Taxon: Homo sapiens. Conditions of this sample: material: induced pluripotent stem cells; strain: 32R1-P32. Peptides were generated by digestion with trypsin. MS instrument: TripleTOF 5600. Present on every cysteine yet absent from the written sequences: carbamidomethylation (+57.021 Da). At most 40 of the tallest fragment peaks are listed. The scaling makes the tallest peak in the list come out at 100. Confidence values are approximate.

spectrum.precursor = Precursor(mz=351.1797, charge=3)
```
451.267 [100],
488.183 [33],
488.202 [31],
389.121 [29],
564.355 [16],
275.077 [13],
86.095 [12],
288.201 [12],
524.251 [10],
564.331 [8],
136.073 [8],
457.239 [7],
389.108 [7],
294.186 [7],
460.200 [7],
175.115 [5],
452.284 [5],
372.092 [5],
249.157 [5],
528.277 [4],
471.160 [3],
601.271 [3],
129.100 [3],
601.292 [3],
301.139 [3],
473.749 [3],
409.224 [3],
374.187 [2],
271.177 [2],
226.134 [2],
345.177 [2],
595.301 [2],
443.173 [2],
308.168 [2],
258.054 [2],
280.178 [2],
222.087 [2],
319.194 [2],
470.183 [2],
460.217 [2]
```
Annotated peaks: 175.115 y1 +R, 288.201 y2 +I, 451.267 y3 +Y, 226.134 y3(2+), 564.355 y4 +L, 275.077 b2 +CN, 389.121 b3 +N, 488.183 b4 +V, 601.271 b5 +L, 271.177 y2-NH3, 258.054 b2-NH3, 372.092 b3-NH3, 470.183 b4-H2O, 471.160 b4-NH3, 345.177 precursor-H2O(3+), 86.095 imm L/I, 136.073 imm Y
Proposed sequence: CNNVLYIR
Posterior probability: 0.90
Molecular formula: C45H74N14O13S
Share of listed intensity explained: 67%
Protein: Small nuclear ribonucleoprotein F (SNRPF, P62306)